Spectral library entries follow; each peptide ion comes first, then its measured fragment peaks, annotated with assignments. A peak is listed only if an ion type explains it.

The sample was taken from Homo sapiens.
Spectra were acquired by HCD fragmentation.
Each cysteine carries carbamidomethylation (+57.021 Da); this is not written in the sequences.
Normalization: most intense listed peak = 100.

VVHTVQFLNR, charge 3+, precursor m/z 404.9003
110.072		16 "immonium H"
120.081		47 "immonium F"
158.092		2 "y1-NH3"
171.149		8 "a2"
175.119		23 "y1"
201.627		4 "y3^2"
221.103		6 "internal HT-H2O"
228.135		2 "internal VQ"
233.166		2 "internal FL-CO"
237.135		19 "internal VH"
239.114		10 "internal HT"
261.160		2 "internal FL"
272.136		22 "y2-NH3"
275.161		2 "y4^2"
289.162		60 "y2"
320.172		4 "internal VHT-H2O"
332.694		5 "b6^2"
336.204		19 "b3"
338.181		9 "internal VHT"
385.217		8 "y3-NH3"
402.246		73 "y3"
409.256		8 "a4"
419.240		23 "b4-H2O"
437.251		26 "b4"
466.241		4 "internal HTVQ"
498.770		6 "y8-H2O^2"
507.775		6 "y8^2"
518.309		29 "b5-H2O"
532.286		6 "y4-NH3"
536.321		15 "b5"
549.315		100 "y4"
557.312		4 "y9^2"
646.367		5 "b6-H2O"
660.347		25 "y5-NH3"
664.378		16 "b6"
677.370		15 "y5"
776.439		2 "y6"
860.468		13 "y7-NH3"
877.483		9 "y7"
P(correct): 99%

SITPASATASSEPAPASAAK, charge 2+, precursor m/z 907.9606
129.102		6 "y1-H2O"
141.102		10 "internal PA-CO"
147.112		9 "y1"
169.097		20 "internal PA"
173.128		31 "a2"
201.123		43 "b2"
218.150		11 "y2"
238.118		14 "internal PAS-H2O"
256.129		22 "internal PAS"
270.144		11 "internal TPA"
289.186		8 "y3"
302.171		24 "b3"
327.166		19 "internal PASA"
357.176		10 "internal TPAS"
376.218		8 "y4"
428.214		15 "internal PASAT"
499.250		9 "y11-H2O^2"
539.282		7 "b6-H2O"
544.309		55 "y6"
610.319		8 "b7-H2O"
628.330		4 "b7"
712.399		100 "y8"
748.372		29 "y17-H2O^2"
757.377		92 "y17^2"
798.889		11 "y18-H2O^2"
800.412		4 "b9"
807.907		21 "y18^2"
823.426		7 "y9-H2O"
841.443		14 "y9"
928.471		32 "y10"
997.498		4 "y11-H2O"
1015.505		70 "y11"
1086.544		47 "y12"
1187.590		64 "y13"
1258.626		26 "y14"
1345.659		29 "y15"
1416.700		8 "y16"
1513.751		30 "y17"
P(correct): 99%

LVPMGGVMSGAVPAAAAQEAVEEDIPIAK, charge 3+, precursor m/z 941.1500
130.086		2 "y1-NH3"
147.113		4 "y1"
218.151		17 "y2"
240.134		3 "internal PAA"
329.145		3 "internal AQE"
428.288		100 "y4"
510.267		6 "internal PAAAAQ"
541.367		4 "y5"
656.395		4 "y6"
785.433		19 "y7"
861.950		17 "y17^2"
914.487		28 "y8"
1000.490		14 "b11"
1013.556		21 "y9"
1084.590		25 "y10"
1099.568		59 "b12"
1213.637		13 "y11"
1267.656		5 "b14"
1341.698		10 "y12"
P(correct): 90%